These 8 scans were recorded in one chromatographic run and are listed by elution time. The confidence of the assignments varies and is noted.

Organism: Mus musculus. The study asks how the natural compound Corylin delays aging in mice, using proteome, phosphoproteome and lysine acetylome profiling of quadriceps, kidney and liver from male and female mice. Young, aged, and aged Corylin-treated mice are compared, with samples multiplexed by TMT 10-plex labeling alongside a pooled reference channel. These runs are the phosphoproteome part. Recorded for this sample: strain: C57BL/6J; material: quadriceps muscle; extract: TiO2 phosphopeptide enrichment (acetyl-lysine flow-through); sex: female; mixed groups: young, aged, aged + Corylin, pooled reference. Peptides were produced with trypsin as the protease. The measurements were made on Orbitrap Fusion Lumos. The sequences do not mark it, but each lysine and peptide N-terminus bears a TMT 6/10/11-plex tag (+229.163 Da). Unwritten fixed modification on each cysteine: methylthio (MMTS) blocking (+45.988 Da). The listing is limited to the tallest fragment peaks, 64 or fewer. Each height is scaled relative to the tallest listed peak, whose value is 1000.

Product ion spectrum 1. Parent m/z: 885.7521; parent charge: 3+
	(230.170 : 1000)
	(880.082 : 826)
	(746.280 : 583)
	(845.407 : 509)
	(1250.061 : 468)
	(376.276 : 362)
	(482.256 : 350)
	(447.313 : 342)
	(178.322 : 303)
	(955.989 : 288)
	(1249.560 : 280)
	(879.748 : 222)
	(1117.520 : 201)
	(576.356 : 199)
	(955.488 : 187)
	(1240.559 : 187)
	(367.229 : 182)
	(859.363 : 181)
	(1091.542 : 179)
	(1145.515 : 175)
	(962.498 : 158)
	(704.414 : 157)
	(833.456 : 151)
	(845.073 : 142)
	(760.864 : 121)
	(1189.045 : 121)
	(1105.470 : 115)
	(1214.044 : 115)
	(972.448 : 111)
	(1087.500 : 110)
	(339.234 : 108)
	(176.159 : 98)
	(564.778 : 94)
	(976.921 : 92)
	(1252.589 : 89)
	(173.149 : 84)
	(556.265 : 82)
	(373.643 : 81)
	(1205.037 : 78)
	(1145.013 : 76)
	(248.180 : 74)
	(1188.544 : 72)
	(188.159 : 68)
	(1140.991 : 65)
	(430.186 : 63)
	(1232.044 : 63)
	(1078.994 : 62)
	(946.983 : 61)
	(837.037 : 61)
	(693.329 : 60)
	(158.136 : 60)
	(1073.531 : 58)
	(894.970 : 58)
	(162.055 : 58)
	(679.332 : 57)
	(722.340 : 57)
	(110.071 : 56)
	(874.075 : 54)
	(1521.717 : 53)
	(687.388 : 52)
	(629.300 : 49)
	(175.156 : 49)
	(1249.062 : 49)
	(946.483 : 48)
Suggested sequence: HDCDLLREQYEEEQESK
Certainty: near certain, 99%
Modified residues: only the fixed ones
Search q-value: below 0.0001
Source protein: Myosin-2 (Myh2, G3UW82)
Location: 1345-1361
Fragment assignments:
* 230.17 = cleaved tag
* 880.08 = precursor-NH3+++
* 746.28 = b_4+
* 376.28 = y_1+
* 482.26 = b_2+
* 955.99 = y_13++ M+1
* 879.75 = precursor-H2O+++
* 955.49 = y_13++
* 1240.56 = b_8-NH3+
* 367.23 = b_1+
* 859.36 = b_5+
* 1145.52 = y_16++ M+1
* 972.45 = b_6+
* 1087.50 = y_15++
* 339.23 = a_1+
* 564.78 = b_7++
* 1252.59 = y_8-H2O+
* 556.27 = b_7-NH3++
* 373.64 = b_4++
* 1145.01 = y_16++
* 430.19 = b_5++
* 1078.99 = y_15-NH3++
* 946.98 = y_13-NH3++
* 693.33 = b_9++
* 110.07 = H immonium
* 629.30 = b_8++
* 946.48 = y_13-H2O++

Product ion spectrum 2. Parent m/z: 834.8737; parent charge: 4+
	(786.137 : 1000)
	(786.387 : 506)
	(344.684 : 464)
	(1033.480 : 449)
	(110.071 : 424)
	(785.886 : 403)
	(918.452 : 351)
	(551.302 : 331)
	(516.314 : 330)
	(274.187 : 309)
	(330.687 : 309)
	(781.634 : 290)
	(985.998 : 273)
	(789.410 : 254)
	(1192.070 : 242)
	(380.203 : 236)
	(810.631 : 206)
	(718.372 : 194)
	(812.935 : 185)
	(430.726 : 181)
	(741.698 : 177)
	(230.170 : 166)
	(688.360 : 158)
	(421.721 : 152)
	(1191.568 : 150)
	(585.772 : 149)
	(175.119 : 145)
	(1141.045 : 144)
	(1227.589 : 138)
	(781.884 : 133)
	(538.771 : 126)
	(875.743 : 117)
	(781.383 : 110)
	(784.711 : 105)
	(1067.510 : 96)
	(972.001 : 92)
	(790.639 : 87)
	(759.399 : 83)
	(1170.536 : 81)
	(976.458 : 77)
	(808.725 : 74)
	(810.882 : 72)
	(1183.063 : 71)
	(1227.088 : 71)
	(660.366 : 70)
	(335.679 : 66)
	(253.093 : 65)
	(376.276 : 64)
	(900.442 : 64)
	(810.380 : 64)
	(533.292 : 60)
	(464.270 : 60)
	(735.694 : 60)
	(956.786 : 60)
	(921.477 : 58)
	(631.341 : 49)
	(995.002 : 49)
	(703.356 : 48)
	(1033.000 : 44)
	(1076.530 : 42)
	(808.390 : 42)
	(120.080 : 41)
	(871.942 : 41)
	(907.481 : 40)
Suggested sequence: FSSHATFS(+79.97)LSGRS(+79.97)PSVEHDEASDLEVR
Certainty: toss-up, 40%
Other possibilities: FSSHATFS(+79.97)LS(+79.97)GRSPSVEHDEASDLEVR (long shot, 15%); FSSHAT(+79.97)FSLSGRS(+79.97)PSVEHDEASDLEVR (long shot, 15%); FSSHATFS(+79.97)LSGRSPS(+79.97)VEHDEASDLEVR (long shot, 15%)
The site of the modification is ambiguous.
Source protein: Smoothelin-like protein 2 (Smtnl2, Q8CI12)
Location: 117-143
Fragment assignments, taking the likeliest candidate:
* 344.68 = b_4++
* 1033.48 = y_9+
* 110.07 = H immonium
* 918.45 = y_8+
* 551.30 = b_3+
* 516.31 = y_4+
* 274.19 = y_2+
* 789.41 = y_7+
* 380.20 = b_5++
* 810.63 = precursor-H3PO4++++ M+1
* 718.37 = y_6+
* 430.73 = b_6++
* 230.17 = cleaved tag
* 688.36 = b_4+
* 421.72 = b_6-H2O++
* 585.77 = y_10++
* 175.12 = y_1+
* 538.77 = b_8-H3PO4++
* 759.40 = b_5+
* 1170.54 = y_10+
* 976.46 = y_18-H3PO4++
* 810.88 = precursor-H3PO4++++ M+2
* 660.37 = a_4+
* 335.68 = b_4-H2O++
* 253.09 = int HD
* 900.44 = y_8-H2O+
* 810.38 = precursor-H3PO4++++
* 533.29 = b_3-H2O+
* 464.27 = b_2+
* 631.34 = y_5+
* 1033.00 = y_19-H3PO4++
* 1076.53 = b_8-H3PO4+
* 120.08 = F immonium

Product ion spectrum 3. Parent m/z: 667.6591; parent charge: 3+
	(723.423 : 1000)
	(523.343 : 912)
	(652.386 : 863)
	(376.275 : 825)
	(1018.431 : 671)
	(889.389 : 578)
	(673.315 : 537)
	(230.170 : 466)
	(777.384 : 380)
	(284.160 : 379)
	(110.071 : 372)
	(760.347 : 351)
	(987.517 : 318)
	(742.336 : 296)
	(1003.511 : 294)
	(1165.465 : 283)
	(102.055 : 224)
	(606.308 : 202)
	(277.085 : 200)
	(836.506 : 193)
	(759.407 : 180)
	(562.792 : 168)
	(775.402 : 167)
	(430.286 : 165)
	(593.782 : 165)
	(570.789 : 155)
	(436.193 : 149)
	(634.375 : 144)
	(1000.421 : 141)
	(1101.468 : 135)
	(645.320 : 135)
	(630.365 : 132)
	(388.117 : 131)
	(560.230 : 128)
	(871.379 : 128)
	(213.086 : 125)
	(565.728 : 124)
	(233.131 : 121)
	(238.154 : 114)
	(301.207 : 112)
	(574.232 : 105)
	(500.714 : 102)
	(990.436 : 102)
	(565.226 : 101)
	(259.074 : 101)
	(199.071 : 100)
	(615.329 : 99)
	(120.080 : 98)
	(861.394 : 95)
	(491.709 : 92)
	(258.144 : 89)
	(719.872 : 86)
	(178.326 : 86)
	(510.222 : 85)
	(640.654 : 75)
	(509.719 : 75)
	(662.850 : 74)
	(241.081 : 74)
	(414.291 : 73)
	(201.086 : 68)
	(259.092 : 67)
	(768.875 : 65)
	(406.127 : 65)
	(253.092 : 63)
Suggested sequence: SY(+79.97)LSEEM(+15.99)IAEFK
Certainty: near certain, 99%
Modified residues: phosphorylation on Y2 and oxidation on M7
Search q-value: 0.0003
Source protein: Troponin C, skeletal muscle (Tnnc2, P20801)
Location: 10-21
Fragment assignments:
* 723.42 = y_4+
* 523.34 = y_2+
* 652.39 = y_3+
* 376.28 = y_1+
* 1018.43 = b_6+
* 889.39 = b_5+
* 673.32 = b_3+
* 230.17 = cleaved tag
* 760.35 = b_4+
* 742.34 = b_4-H2O+
* 1165.47 = b_7+
* 102.06 = E immonium
* 277.09 = int EM(+15.99)
* 836.51 = y_5+
* 634.38 = y_3-H2O+
* 1000.42 = b_6-H2O+
* 1101.47 = b_7-CH4SO+
* 645.32 = a_3+
* 388.12 = int EEM(+15.99)-H2O
* 560.23 = b_2+
* 871.38 = b_5-H2O+
* 990.44 = a_6+
* 259.07 = int EM(+15.99)-H2O
* 120.08 = F immonium
* 861.39 = a_5+
* 241.08 = int EE-H2O
* 201.09 = int AE
* 259.09 = int EE
* 406.13 = int EEM(+15.99)

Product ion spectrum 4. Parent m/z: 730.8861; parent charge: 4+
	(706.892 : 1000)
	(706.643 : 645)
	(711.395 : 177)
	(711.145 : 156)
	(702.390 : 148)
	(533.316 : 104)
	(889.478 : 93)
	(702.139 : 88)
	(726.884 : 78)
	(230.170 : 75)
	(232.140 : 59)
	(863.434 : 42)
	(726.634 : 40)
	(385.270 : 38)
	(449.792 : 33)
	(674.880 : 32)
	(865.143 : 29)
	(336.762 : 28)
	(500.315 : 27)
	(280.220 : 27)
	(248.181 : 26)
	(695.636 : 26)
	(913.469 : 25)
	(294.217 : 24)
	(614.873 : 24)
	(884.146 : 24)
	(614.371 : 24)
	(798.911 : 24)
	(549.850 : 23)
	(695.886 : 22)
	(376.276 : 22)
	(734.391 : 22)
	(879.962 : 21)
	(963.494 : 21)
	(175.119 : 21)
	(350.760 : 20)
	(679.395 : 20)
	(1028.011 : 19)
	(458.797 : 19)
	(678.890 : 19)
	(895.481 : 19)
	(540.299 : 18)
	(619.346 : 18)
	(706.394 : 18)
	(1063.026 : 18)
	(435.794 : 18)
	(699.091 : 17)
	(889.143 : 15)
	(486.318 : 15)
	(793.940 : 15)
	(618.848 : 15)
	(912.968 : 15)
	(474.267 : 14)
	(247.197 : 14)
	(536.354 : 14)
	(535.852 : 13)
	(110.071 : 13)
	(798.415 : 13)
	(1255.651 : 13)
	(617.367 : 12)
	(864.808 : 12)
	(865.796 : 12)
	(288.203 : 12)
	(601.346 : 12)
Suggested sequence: KLS(+79.97)ETVEETEGNSFKLEGR
Certainty: very likely, 85%
Other possibilities: KLSET(+79.97)VEETEGNSFKLEGR (long shot, 5%)
The site of the modification is ambiguous.
Modified residues: phosphorylation on S3
Source protein: Titin (Ttn, A2ASS6)
Location: 9142-9160
Fragment assignments, taking the likeliest candidate:
* 533.32 = y_7++
* 726.88 = precursor-NH3++++ M+1
* 230.17 = cleaved tag
* 232.14 = y_2+
* 726.63 = precursor-NH3++++
* 385.27 = b_3-H3PO4++
* 449.79 = b_4-H3PO4++
* 500.32 = b_5-H3PO4++
* 294.22 = b_1++
* 614.87 = b_7-H3PO4++ M+1
* 614.37 = b_7-H3PO4++
* 798.91 = y_12++ M+1
* 549.85 = b_6-H3PO4++
* 175.12 = y_1+
* 350.76 = b_2++
* 679.40 = b_8-H3PO4++ M+1
* 678.89 = b_8-H3PO4++
* 540.30 = b_5-H2O++
* 619.35 = y_9++ M+1
* 706.39 = precursor-H3PO4++++
* 793.94 = b_10-H3PO4++
* 618.85 = y_9++
* 474.27 = y_4+
* 798.42 = y_12++

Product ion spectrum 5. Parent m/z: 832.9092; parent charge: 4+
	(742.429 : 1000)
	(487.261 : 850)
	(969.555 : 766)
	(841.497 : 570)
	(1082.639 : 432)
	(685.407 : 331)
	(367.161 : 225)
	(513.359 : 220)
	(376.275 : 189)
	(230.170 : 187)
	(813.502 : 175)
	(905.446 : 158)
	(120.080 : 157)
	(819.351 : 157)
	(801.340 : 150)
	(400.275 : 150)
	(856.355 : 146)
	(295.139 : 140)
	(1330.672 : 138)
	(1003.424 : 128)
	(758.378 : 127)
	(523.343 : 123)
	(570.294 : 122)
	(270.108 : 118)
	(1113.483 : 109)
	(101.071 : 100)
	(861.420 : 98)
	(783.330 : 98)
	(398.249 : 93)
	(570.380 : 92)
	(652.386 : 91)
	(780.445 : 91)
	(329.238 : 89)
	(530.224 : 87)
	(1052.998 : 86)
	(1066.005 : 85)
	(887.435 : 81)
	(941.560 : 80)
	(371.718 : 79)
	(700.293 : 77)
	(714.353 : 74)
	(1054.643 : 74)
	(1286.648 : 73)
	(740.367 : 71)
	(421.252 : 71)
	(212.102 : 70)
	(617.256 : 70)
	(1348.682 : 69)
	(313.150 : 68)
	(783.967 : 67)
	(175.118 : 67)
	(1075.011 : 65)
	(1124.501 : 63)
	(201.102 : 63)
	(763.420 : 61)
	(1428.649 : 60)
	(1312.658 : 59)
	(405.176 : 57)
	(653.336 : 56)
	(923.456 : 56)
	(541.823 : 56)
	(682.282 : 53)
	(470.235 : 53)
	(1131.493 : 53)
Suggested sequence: VALGDGVQLPPGDYSTTPGGTLFSTT(+79.97)PGGTR
Certainty: very likely, 95%
Modified residues: phosphorylation on T26
Source protein: Eukaryotic translation initiation factor 4E-binding protein 1 (Eif4ebp1, Q60876)
Location: 20-50
Fragment assignments:
* 742.43 = b_6+
* 487.26 = y_5+
* 969.56 = b_8+
* 841.50 = b_7+
* 1082.64 = b_9+
* 685.41 = b_5+
* 367.16 = int PPGD
* 513.36 = b_3+
* 230.17 = cleaved tag
* 813.50 = a_7+
* 905.45 = y_9-H3PO4+
* 120.08 = F immonium
* 400.28 = b_2+
* 856.36 = y_8+
* 1330.67 = y_14-H3PO4+
* 1003.42 = y_9+
* 758.38 = y_8-H3PO4+
* 570.29 = y_6-H3PO4+
* 270.11 = int PGD
* 101.07 = Q immonium
* 570.38 = b_4+
* 329.24 = b_1+
* 530.22 = int PPGDY
* 941.56 = a_8+
* 1054.64 = a_9+
* 212.10 = int PGG
* 617.26 = int PPGDYS
* 313.15 = int TPGG
* 175.12 = y_1+
* 1075.01 = y_22-H3PO4++
* 1428.65 = y_14+
* 470.24 = y_5-NH3+

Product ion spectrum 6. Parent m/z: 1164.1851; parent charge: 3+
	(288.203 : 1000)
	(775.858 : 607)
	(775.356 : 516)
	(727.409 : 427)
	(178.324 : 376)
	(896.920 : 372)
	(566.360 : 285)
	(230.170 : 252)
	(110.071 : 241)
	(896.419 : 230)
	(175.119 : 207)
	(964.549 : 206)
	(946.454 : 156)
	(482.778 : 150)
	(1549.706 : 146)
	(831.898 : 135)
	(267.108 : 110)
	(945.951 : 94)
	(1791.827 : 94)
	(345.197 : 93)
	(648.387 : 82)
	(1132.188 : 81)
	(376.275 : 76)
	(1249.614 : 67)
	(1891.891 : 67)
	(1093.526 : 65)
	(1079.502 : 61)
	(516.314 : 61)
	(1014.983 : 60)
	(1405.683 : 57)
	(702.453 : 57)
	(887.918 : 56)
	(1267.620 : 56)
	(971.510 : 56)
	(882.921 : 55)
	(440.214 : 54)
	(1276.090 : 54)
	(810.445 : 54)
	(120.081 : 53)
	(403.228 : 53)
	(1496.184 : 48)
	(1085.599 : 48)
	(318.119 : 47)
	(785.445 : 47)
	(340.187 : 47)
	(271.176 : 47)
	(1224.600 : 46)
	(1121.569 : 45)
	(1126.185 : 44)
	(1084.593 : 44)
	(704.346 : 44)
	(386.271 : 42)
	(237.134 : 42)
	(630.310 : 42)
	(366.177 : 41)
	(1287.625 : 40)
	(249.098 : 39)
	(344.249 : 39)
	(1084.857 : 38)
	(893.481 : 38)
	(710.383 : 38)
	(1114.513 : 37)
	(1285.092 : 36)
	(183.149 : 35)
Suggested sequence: DKFDSCSFDLEVHES(+79.97)TGTT(+79.97)PNIDIR
Certainty: toss-up, 50%
Other possibilities: DKFDSCSFDLEVHEST(+79.97)GTT(+79.97)PNIDIR (long shot, 25%); DKFDSCSFDLEVHESTGT(+79.97)T(+79.97)PNIDIR (long shot, 20%)
The site of the modification is ambiguous.
Source protein: Myosin-binding protein C, slow-type (Mybpc1, A0A571BEN1)
Location: 135-159
Fragment assignments, taking the likeliest candidate:
* 288.20 = y_2+
* 775.86 = b_9++ M+1
* 775.36 = b_9++
* 727.41 = y_6+
* 896.92 = b_11++ M+1
* 230.17 = cleaved tag
* 110.07 = H immonium
* 896.42 = b_11++
* 175.12 = y_1+
* 964.55 = b_4+
* 946.45 = b_12++ M+1
* 482.78 = b_4++
* 1549.71 = b_9+
* 831.90 = b_10++
* 267.11 = int HE
* 945.95 = b_12++
* 1791.83 = b_11+
* 345.20 = b_1+
* 516.31 = y_4+
* 702.45 = b_2+
* 440.21 = int PNID
* 810.45 = y_7-H3PO4+
* 120.08 = F immonium
* 403.23 = y_3+
* 271.18 = y_2-NH3+
* 237.13 = int VH
* 366.18 = int EVH
* 249.10 = int HE-H2O
* 710.38 = y_6-NH3+

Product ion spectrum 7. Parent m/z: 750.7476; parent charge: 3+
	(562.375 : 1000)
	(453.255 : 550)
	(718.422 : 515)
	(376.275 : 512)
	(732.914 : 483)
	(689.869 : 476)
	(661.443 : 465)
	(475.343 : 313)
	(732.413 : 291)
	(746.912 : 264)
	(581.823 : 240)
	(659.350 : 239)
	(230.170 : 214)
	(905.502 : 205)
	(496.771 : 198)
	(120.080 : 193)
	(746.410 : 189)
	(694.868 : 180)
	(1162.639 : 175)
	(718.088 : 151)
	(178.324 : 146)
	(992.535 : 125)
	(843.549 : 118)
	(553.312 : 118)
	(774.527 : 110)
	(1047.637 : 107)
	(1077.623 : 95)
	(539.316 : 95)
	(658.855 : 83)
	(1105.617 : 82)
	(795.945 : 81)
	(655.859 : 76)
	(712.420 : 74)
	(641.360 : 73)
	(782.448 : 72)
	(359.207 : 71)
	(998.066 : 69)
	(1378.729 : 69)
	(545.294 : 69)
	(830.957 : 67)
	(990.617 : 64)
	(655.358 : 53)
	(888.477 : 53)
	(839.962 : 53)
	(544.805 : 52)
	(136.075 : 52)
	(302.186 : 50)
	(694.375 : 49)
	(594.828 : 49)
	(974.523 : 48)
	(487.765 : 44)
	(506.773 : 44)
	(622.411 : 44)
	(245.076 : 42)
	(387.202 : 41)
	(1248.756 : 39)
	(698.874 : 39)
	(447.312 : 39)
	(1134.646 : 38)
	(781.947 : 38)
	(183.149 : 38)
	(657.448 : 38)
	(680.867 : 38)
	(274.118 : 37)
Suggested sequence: RVSFADSLGFS(+79.97)LVSVK
Certainty: near certain, 99%
Modified residues: phosphorylation on S11
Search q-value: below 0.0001
Source protein: Protein phosphatase 1 regulatory subunit 3A (Ppp1r3a, Q99MR9)
Location: 65-80
Fragment assignments:
* 562.38 = y_3+
* 453.26 = b_6++
* 376.28 = y_1+
* 689.87 = b_11-H3PO4++
* 661.44 = y_4+
* 475.34 = y_2+
* 746.91 = b_12-H3PO4++ M+1
* 581.82 = b_9++
* 230.17 = cleaved tag
* 905.50 = b_6+
* 496.77 = b_7++
* 120.08 = F immonium
* 746.41 = b_12-H3PO4++
* 1162.64 = b_9+
* 718.09 = precursor-H3PO4+++
* 992.54 = b_7+
* 843.55 = y_6-H3PO4+
* 553.31 = b_8++
* 774.53 = y_5+
* 1047.64 = y_8-H3PO4+
* 1077.62 = a_8+
* 1105.62 = b_8+
* 795.95 = b_13-H3PO4++
* 655.86 = b_10++ M+1
* 1378.73 = b_11-H3PO4+
* 990.62 = y_7-H3PO4+
* 655.36 = b_10++
* 888.48 = b_6-NH3+
* 544.81 = y_7++
* 974.52 = b_7-H2O+
* 487.77 = b_7-H2O++
* 1134.65 = a_9+

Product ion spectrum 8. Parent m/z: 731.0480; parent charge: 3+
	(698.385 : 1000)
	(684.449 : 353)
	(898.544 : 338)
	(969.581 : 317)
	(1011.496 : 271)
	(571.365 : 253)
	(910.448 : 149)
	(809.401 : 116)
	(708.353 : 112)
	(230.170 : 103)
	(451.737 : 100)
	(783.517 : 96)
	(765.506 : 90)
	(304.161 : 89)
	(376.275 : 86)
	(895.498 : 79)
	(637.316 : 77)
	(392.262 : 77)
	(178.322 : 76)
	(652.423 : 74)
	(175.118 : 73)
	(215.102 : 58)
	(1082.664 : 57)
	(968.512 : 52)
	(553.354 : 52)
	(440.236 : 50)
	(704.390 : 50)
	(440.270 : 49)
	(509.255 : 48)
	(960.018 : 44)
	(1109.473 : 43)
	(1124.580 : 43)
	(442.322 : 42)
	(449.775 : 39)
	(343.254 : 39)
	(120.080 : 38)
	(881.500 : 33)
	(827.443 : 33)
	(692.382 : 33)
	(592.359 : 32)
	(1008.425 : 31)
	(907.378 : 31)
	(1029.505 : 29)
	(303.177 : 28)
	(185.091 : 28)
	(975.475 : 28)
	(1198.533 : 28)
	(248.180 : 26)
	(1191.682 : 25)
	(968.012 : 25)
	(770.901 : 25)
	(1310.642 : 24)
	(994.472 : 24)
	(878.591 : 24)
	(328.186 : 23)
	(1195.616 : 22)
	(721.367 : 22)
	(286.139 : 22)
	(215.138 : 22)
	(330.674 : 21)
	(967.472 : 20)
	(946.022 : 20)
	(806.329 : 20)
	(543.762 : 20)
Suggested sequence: IVEIVDAITTTAQS(+79.97)HQR
Certainty: near certain, 99%
Modified residues: phosphorylation on S14
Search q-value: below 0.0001
Source protein: ATP-dependent 6-phosphofructokinase, muscle type (Pfkm, P47857)
Location: 185-201
Fragment assignments:
* 698.39 = precursor-H3PO4+++
* 684.45 = b_4+
* 898.54 = b_6+
* 969.58 = b_7+
* 1011.50 = y_9-H3PO4+
* 571.37 = b_3+
* 910.45 = y_8-H3PO4+
* 809.40 = y_7-H3PO4+
* 708.35 = y_6-H3PO4+
* 230.17 = cleaved tag
* 783.52 = b_5+
* 765.51 = b_5-H2O+
* 637.32 = y_5-H3PO4+
* 175.12 = y_1+
* 215.10 = int VD
* 1082.66 = b_8+
* 553.35 = b_3-H2O+
* 440.24 = y_3+
* 509.26 = y_4-H3PO4+
* 960.02 = b_16-H3PO4++
* 1109.47 = y_9+
* 1124.58 = y_10-H3PO4+
* 442.32 = b_2+
* 343.25 = b_1+
* 1008.43 = y_8+
* 907.38 = y_7+
* 303.18 = y_2+
* 1310.64 = y_12-H3PO4+
* 328.19 = int IVD
* 1195.62 = y_11-H3PO4+
* 286.14 = int VDA
* 215.14 = int IT
* 806.33 = y_6+